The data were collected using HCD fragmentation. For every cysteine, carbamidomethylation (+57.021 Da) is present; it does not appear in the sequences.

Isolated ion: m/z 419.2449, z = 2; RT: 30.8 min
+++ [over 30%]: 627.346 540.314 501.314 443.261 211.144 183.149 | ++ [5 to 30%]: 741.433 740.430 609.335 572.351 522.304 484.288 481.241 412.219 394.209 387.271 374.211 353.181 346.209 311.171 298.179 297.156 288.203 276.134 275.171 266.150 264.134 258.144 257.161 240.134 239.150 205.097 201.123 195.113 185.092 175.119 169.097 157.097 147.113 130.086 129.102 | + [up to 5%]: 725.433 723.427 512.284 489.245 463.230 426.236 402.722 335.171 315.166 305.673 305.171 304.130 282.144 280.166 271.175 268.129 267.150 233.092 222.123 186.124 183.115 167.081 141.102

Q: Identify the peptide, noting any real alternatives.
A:
  PLSPPAQK: 99%

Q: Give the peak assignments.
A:
y1+: 147.113
y2+: 275.171
y3+: 346.209
y4+: 443.261
y5+: 540.314
y6+: 627.346
y7+: 740.430
b2+: 211.144
b3+: 298.179
y1-H2O+: 129.102
y1-NH3+: 130.086
y2-H2O+: 257.161
y2-NH3+: 258.144
y4-NH3+: 426.236
y6-H2O+: 609.335
y6-H2O++: 305.171
b3-H2O+: 280.166
a2+: 183.149
PA-CO internal: 141.102
SP-CO internal: 157.097
SP-H2O internal: 167.081
PA internal: 169.097
SP internal: 185.092
PP internal: 195.113
LS internal: 201.123
SPP-H2O internal: 264.134
PPA internal: 266.150
SPP internal: 282.144
PAQ internal: 297.156
SPPA internal: 353.181
PPAQ internal: 394.209

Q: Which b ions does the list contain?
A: b2 and b3.

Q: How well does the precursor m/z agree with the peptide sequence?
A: Error in ppm: -0.4 (calculated m/z 419.2451).